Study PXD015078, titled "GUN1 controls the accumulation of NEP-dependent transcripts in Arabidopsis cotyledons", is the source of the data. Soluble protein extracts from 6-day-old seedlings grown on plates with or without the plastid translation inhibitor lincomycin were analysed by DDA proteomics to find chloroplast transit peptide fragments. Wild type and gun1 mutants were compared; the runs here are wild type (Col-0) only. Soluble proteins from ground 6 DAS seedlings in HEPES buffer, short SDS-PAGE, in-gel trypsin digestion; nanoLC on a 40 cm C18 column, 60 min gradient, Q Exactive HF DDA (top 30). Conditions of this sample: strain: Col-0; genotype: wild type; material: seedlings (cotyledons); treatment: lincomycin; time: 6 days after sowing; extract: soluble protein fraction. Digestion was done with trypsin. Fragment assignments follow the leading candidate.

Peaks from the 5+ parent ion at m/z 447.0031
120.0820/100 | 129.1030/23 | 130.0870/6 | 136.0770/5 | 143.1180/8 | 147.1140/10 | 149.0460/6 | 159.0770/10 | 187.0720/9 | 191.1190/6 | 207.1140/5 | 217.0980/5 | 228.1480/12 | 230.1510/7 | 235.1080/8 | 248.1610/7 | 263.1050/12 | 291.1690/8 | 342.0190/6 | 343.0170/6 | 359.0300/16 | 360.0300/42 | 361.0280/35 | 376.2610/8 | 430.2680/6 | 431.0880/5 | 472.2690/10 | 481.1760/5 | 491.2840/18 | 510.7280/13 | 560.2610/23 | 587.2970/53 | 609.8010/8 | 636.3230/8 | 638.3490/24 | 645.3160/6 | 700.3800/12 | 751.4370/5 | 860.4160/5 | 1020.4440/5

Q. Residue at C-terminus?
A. Lysine, symbol K.

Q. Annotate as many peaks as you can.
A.
120.0820 → immonium F
129.1030 → y1-H2O
130.0870 → y1-NH3
147.1140 → y1
207.1140 → a2
217.0980 → b2-H2O
235.1080 → b2
291.1690 → y3
481.1760 → b4
510.7280 → y9++
560.2610 → y10++
609.8010 → y11++
636.3230 → y6
645.3160 → y12++
860.4160 → y8
1020.4440 → y9

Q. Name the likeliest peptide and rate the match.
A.
1. FSMDAGAFDAVVC(+57.02)SHHAHSGK | confident

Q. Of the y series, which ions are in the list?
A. y1, y3, y6, y8, y9, y10, y11 and y12.